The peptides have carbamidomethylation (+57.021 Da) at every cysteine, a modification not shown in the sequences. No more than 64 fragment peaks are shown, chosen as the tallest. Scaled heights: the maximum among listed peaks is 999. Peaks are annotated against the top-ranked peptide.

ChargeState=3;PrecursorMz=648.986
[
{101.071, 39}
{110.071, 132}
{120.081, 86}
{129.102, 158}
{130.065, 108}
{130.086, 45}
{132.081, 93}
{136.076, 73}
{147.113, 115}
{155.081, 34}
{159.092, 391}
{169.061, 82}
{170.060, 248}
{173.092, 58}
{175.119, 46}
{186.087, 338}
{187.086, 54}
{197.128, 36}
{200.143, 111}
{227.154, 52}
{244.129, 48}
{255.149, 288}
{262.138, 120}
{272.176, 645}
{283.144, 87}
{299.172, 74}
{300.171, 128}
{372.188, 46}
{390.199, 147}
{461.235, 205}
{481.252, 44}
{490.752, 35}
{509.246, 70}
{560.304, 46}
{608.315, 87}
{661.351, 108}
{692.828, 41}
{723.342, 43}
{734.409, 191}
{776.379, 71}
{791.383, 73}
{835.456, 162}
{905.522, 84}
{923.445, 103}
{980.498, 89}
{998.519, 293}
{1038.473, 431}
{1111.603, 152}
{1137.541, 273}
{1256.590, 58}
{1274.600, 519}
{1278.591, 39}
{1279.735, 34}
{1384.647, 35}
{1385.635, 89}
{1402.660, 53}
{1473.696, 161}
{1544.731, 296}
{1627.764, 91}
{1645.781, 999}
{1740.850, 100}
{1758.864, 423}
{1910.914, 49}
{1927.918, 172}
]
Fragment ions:
- 147.11: y1
- 262.14: y2
- 390.20: y4
- 461.24: y5
- 560.30: y6
- 661.35: y7
- 776.38: y8
- 923.45: y9
- 1038.47: y10
- 1137.54: y11
- 1274.60: y12
- 1402.66: y13
- 1473.70: y14
- 1544.73: y15
- 1645.78: y16
- 1758.86: y17
- 300.17: b2
- 129.10: y1-H2O
- 130.09: y1-NH3
- 244.13: y2-H2O
- 372.19: y4-H2O
- 1256.59: y12-H2O
- 1384.65: y13-H2O
- 692.83: y13-H2O++
- 1627.76: y16-H2O
- 1740.85: y17-H2O
- 791.38: b7-NH3
- 272.18: a2
- 155.08: int(TA-H2O)
- 173.09: int(TA)
- 299.17: int(VAGA)
- 101.07: imm. Q
- 110.07: imm. H
- 120.08: imm. F
- 159.09: imm. W
Candidates, best first:
  WLTAAQHVDFDTVAGADK (confidence 0.99)
Mods: none; Formula: C87H129N23O28; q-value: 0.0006; Precursor neutral mass: 1943.936 Da; Order not shown by the fragments: G15-A16

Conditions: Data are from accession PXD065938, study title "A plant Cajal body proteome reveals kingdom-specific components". The material is from Nicotiana benthamiana. Experimental condition: material: leaf nuclear fractions and isolated Cajal bodies; extract: fluorescence-activated sorted nuclei and particles, crosslink reversed; method: label-free, Orbitrap Exploris 480, top20 HCD; pooled peak list. Cleavage enzyme: trypsin. Processing: isotope clusters collapsed and converted to charge 1; other peaks left as measured.